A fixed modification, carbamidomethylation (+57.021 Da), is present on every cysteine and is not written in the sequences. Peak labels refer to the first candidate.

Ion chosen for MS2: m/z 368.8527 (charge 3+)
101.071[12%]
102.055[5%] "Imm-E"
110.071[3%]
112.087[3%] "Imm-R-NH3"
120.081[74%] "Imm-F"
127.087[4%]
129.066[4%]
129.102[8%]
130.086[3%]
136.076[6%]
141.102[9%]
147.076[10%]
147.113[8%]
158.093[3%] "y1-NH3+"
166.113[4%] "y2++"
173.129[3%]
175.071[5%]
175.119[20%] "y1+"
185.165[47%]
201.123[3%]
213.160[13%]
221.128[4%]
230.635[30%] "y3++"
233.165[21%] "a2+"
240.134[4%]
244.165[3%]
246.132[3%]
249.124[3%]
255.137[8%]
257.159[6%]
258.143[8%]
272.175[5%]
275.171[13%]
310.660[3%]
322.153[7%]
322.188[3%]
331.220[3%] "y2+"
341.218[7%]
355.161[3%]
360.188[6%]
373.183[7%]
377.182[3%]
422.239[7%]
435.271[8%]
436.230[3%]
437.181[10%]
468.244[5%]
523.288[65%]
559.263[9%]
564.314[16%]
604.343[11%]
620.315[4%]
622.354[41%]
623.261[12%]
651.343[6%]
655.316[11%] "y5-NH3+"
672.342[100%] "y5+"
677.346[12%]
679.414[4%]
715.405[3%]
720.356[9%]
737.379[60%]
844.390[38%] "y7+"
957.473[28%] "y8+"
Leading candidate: FLGDPDERR
Match confidence: high
Chemical formula: C47H73N15O16; Monoisotopic mass: 1103.5360 Da; Mass error: +0.3 ppm; Intensity explained: 40%; Bonds covered: 6 of 8; Precursor neutral mass: 1103.536 Da; Order taken from the database: G3-D4, P5-D6

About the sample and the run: Organism of origin: Nicotiana benthamiana. Conditions of this sample: material: leaf nuclear fractions and isolated Cajal bodies; extract: fluorescence-activated sorted nuclei and particles, crosslink reversed; method: label-free, Orbitrap Exploris 480, top20 HCD; pooled peak list. Protease used: trypsin. Processing: isotope clusters collapsed and converted to charge 1; other peaks left as measured.